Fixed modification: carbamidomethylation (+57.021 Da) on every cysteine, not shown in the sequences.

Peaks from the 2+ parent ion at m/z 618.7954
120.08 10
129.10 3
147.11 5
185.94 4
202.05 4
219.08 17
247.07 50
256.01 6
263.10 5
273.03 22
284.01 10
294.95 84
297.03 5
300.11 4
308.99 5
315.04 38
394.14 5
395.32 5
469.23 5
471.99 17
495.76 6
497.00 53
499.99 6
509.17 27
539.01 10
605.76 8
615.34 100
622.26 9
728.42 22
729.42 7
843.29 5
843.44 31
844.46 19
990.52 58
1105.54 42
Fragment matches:
147.11  y1
615.34  y5
728.42  y6
843.44  y7
990.52  y8
495.76  y8(2+)
1105.54  y9
247.07  b2
394.14  b3
509.17  b4
622.26  b5
129.10  y1-H2O
219.08  a2
263.10  internal N(+0.98)F
469.23  internal IPEE
120.08  imm F
Potential peptides:
1. MN(+0.98)FDIPEEIK (confident, 99%)
Monoisotopic mass: 1235.5744 Da
Error: +1.5 ppm
Cleavages seen: 6 of 9
From protein: Interferon beta (IFNB1, P01574)

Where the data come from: This one is from Homo sapiens. The digest was prepared with trypsin. The method of fragmentation was HCD.